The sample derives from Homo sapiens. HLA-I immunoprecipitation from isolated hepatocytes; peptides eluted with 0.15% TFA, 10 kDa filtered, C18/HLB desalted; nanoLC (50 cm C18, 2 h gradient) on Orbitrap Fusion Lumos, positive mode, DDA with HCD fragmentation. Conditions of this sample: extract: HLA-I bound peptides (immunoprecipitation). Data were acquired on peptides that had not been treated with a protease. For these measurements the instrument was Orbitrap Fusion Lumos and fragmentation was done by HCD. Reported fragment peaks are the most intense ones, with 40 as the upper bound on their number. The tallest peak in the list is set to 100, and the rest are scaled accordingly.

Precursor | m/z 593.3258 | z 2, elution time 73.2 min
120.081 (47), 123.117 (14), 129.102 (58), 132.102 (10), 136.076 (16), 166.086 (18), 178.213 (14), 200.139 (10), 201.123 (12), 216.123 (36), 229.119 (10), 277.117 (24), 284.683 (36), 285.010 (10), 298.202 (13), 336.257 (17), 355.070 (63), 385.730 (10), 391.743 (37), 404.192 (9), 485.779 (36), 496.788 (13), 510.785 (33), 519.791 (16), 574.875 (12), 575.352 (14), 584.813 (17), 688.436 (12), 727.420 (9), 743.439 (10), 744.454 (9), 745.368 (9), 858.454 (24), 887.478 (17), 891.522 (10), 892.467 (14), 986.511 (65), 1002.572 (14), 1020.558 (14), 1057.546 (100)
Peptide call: KAQLRFFEF
Confidence in the match: confident
PTMs: none
Elemental formula: C58H84N14O13
Calculated mass: 1184.6342 Da
Precursor error: +2.4 ppm
Matched intensity: 43%
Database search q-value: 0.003
Source protein: Kinesin-like protein KIF16B (KIF16B, Q96L93)
Neutral mass: 1184.637 Da
Residues whose order the peaks leave open: R5-F6
Annotated peaks:
y1 166.086
y5 745.368
y6 858.454
y7 986.511
y8 1057.546
b2 200.139
b6 744.454
b7 891.522
b8 1020.558
b8²⁺ 510.785
y2-H2O 277.117
b6-NH3 727.420
precursor-NH3²⁺ 584.813
immonium F 120.081